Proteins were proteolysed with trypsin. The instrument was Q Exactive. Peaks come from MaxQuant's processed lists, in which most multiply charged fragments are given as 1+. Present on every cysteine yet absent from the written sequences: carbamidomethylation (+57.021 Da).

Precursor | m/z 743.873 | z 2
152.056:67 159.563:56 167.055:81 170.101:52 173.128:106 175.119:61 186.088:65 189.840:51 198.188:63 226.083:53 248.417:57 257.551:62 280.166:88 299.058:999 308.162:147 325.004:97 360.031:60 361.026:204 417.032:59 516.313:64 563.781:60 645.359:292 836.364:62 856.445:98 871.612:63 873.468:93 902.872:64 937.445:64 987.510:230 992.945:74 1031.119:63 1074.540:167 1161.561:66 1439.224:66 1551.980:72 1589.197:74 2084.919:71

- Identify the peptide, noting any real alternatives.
  #1 [Gln->pyro-Glu]-QTLSSNEVEDILR [0.99]

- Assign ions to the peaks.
  175.119 = y1, 308.162 = b3-H2O, 516.313 = y4, 645.359 = y5, 856.445 = y7-NH3, 873.468 = y7, 987.510 = y8, 1074.540 = y9

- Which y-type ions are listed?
  y1, y4, y5, y7, y8 and y9.